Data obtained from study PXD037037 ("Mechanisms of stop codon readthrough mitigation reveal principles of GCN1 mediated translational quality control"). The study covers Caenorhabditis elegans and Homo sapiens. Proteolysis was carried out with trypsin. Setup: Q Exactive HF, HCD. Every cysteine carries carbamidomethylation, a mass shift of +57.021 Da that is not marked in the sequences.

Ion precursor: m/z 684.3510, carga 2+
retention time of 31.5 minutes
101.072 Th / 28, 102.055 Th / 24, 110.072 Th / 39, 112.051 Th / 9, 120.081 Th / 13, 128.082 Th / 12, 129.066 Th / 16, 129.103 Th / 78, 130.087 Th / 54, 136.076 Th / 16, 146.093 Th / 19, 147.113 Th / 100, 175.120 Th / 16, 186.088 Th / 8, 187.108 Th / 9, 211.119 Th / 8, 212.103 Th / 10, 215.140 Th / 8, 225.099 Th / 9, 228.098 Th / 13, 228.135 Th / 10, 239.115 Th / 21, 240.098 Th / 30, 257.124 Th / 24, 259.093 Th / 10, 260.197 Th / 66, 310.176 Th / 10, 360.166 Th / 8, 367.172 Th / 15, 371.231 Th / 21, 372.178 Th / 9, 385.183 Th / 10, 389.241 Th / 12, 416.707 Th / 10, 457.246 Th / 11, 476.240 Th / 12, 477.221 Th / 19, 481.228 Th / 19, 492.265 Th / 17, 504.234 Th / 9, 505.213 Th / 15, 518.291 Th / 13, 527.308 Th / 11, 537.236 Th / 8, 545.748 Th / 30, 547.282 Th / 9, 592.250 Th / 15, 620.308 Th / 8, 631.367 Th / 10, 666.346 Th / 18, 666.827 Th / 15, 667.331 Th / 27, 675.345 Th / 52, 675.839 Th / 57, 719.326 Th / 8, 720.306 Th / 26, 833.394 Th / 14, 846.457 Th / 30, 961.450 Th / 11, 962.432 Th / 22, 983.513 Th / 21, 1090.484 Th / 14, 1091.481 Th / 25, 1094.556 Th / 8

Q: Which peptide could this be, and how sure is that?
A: QQQHSQLEELK - near certain

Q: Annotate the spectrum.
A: {"147.113": "y1", "129.103": "y1-H2O", "260.197": "y2", "675.839": "precursor-NH3²⁺", "130.087": "y1-NH3", "675.345": "precursor-H2O²⁺", "110.072": "imm. H", "240.098": "b2-NH3", "846.457": "y7", "545.748": "b9-H2O²⁺", "101.072": "a1", "720.306": "b6-NH3", "1091.481": "b9-NH3", "257.124": "b2", "102.055": "imm. E", "962.432": "b8-NH3", "239.115": "b2-H2O", "983.513": "y8", "371.231": "y3-H2O", "481.228": "b8-H2O²⁺", "492.265": "y8²⁺", "505.213": "b4-NH3", "367.172": "b3-H2O", "592.250": "b5-NH3", "833.394": "b7-NH3", "1090.484": "b9-H2O", "518.291": "y4", "389.241": "y3", "961.450": "b8-H2O", "385.183": "b3", "259.093": "int. EE", "416.707": "b7-H2O²⁺", "631.367": "y5", "225.099": "int. HS", "372.178": "int. LEE", "547.282": "y9-H2O²⁺", "504.234": "b4-H2O", "360.166": "b6-H2O²⁺", "719.326": "b6-H2O", "1094.556": "y9-NH3"}

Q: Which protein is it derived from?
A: MYOsin heavy chain structural genes (myo-5, Q21000, Caenorhabditis elegans), residues 1316 to 1326.

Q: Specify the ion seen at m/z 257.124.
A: The ion b2 accounts for m/z 257.124: the first 2 residues (QQ), charge 1+.

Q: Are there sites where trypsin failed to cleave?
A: None were missed.